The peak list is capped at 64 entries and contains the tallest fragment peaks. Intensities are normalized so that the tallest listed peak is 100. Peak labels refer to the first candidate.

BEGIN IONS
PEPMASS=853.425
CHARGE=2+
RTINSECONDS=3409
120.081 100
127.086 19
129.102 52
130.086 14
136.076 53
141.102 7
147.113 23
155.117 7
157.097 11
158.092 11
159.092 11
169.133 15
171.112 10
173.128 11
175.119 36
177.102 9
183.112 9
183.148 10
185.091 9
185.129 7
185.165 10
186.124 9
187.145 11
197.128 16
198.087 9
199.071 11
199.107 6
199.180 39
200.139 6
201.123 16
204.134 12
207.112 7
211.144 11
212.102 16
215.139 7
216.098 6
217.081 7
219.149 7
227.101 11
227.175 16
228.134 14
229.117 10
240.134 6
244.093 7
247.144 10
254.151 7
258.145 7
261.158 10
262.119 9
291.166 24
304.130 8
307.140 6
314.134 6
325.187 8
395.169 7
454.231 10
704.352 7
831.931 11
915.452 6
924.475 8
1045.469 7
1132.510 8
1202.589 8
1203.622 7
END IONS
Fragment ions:
| m/z | ion |
|---|---|
| 147.113 | y1+ |
| 204.134 | y2+ |
| 291.166 | y3+ |
| 454.231 | y4+ |
| 915.452 | y8+ |
| 227.175 | b2+ |
| 129.102 | y1-H2O+ |
| 130.086 | y1-NH3+ |
| 186.124 | y2-H2O+ |
| 199.180 | a2+ |
| 120.081 | Imm-F |
| 136.076 | Imm-Y |
Rank 1: LLSSFNESFNLYSGK (90%)
Mods: none | Formula: C78H116N18O25 | Theoretical neutral mass: 1704.8359 Da | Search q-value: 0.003 | Residues whose order the peaks leave open: S3-E7, S8-L11

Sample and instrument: Digested with trypsin. The data were collected using HCD fragmentation.